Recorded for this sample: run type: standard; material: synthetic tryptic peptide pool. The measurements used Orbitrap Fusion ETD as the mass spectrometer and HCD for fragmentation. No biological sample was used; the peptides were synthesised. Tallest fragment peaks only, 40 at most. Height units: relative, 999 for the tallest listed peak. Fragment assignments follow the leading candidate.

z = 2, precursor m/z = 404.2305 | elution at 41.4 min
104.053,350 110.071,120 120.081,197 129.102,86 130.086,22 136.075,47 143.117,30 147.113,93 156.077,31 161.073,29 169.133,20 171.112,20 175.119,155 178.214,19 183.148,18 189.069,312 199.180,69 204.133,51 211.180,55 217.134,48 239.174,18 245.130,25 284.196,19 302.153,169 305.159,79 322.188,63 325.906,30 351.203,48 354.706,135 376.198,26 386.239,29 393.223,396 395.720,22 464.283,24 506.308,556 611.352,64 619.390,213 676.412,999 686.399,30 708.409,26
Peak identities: 175.119 y1; 322.188 y2; 393.223 y3; 506.308 y4; 619.390 y5; 676.412 y6; 189.069 b2; 302.153 b3; 305.159 y2-NH3; 376.198 y3-NH3; 161.073 a2; 395.720 precursor-NH3++; 143.117 int(GL-CO); 171.112 int(GL); 284.196 int(GLL); 104.053 imm M; 120.081 imm F
Ranking:
1) MGLLAFR - very strong, 99%
Precursor mass error: -1.0 ppm; Intensity explained: 77%; Bonds covered: 6 of 6; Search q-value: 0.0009; Order taken from the database: none